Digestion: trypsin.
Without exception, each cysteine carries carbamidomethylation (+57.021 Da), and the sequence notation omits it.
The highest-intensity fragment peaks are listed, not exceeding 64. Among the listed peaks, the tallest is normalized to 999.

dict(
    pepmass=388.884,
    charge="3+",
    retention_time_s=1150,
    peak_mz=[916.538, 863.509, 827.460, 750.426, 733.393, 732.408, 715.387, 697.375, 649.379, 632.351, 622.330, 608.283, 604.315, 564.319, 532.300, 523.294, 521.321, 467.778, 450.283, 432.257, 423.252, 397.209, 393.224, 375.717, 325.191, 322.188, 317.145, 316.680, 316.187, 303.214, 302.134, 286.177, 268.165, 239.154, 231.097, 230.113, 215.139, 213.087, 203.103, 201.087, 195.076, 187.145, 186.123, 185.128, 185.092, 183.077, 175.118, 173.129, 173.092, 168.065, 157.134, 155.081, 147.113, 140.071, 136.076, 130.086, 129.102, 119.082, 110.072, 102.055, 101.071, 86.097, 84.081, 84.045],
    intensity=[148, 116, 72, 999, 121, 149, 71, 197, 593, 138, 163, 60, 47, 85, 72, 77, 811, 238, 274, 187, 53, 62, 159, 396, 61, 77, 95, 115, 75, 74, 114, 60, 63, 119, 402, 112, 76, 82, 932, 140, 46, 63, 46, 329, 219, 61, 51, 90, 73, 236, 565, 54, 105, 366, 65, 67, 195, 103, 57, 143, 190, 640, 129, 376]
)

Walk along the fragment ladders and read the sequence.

The precursor ion at m/z 388.884 carries charge 3+, so its neutral mass is 1163.630 Da.

y series (read from the C-terminus; start 19.018, water plus a proton):
y1 147.113: +128.095 = K
y2 303.214: +156.101 = R
y3 450.283: +147.069 = F
y4 521.321: +71.038 = A
y5 649.379: +128.058 = Q
y6 750.426: +101.047 = T
y7 863.509: +113.083 = L/I
Beyond the last y ion, up to the whole peptide (MH+): 301.13 = a gap, left open

b series | from N-terminus | start H+ (1.007):
b2 231.097: +230.090 = a gap that could be E + T, or M + V
b3 302.134: +71.037 = A

Together the steps give {230.090}ALTQAFRK, with each open stretch written as its mass. Mass does not tell L from I, so L stands for either.

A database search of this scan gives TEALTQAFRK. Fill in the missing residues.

Gap 230.090 -> TE (230.090)
The whole peptide comes to 1163.630 Da, against 1163.630 measured.

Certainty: very strong, 99%
Explained peaks: Imm-E-H2O = 84.045, Imm-K-NH3 = 84.081, Imm-L/I = 86.097, Imm-Q = 101.071, Imm-E = 102.055, y1-H2O = 129.102, y1-NH3 = 130.086, y1 = 147.113, int. AL-CO = 157.134, int. EA-CO = 173.092, int. EA-H2O = 183.077, int. AL = 185.128, int. LT-CO = 187.145, int. EA = 201.087, a2 = 203.103, b2-H2O = 213.087, int. LT = 215.139, int. TQ = 230.113, b2 = 231.097, int. ALT-H2O = 268.165, int. ALT = 286.177, b3 = 302.134, y2 = 303.214, y5-NH3++ = 316.680, y5++ = 325.191, y6++ = 375.717, b4-H2O = 397.209, y7-H2O++ = 423.252, y7++ = 432.257, y3 = 450.283, y8++ = 467.778, y4 = 521.321, y9-H2O++ = 523.294, y9++ = 532.300, y5-NH3 = 632.351, y5 = 649.379, y6-H2O = 732.408, y6-NH3 = 733.393, y6 = 750.426, y7 = 863.509, y8-H2O = 916.538